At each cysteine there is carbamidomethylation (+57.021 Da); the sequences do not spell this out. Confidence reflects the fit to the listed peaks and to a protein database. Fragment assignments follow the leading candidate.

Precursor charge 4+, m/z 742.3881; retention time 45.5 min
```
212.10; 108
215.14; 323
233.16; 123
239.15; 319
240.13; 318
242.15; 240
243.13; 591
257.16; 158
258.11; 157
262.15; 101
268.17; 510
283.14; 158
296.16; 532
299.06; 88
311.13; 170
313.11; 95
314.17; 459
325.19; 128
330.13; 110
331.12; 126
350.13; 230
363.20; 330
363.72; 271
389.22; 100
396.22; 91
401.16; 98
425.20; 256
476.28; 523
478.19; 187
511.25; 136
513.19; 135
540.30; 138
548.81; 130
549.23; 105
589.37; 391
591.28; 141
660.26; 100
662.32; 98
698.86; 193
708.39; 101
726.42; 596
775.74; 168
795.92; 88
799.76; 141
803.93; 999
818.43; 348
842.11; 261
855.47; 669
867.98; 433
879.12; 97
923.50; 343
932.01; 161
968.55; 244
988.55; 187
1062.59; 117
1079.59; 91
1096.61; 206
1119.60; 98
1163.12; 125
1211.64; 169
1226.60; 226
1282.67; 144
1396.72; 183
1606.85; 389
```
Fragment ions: 215.14 (int IT) | 242.15 (int IQ) | 243.13 (int IE) | 257.16 (int QK) | 258.11 (int EAG) | 262.15 (y2) | 296.16 (b3-H2O) | 314.17 (b3) | 325.19 (int PIN) | 331.12 (int GASD) | 350.13 (int SDF) | 363.20 (y3) | 363.72 (y6²⁺) | 389.22 (int FIQ) | 396.22 (int PINA) | 425.20 (b4-H2O) | 476.28 (y4) | 511.25 (int PINAD) | 540.30 (y9-NH3²⁺) | 548.81 (y9²⁺) | 589.37 (y5) | 698.86 (y12²⁺) | 708.39 (y18³⁺) | 726.42 (y6) | 775.74 (y20³⁺) | 803.93 (y14²⁺) | 818.43 (y22³⁺) | 842.11 (y23³⁺) | 855.47 (y7) | 867.98 (y15²⁺) | 923.50 (y16-NH3²⁺) | 932.01 (y16²⁺) | 968.55 (y8) | 988.55 (y17²⁺) | 1079.59 (y9-NH3) | 1096.61 (y9) | 1119.60 (y19²⁺) | 1163.12 (y20²⁺) | 1211.64 (y10) | 1282.67 (y11) | 1396.72 (y12) | 1606.85 (y14)
Peptide: EAIEAGASDFIQKPINADQIEHIITSR
Match probability: 0.99
Runners-up: none
PTMs: none | Bonds covered: 21 of 26 | Protein's organism: Roseburia intestinalis | Neutral mass: 2965.523 Da

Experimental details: The material is from Roseburia intestinalis L1-82. Conditions of this sample: strain: L1-82; genome: PRJNA30005; medium: YCFA with 0.5% acetylated galactoglucomannan; time: mid-exponential phase. Cleavage enzyme: trypsin. The fragmentation method was HCD, and the measurements were made on Q Exactive.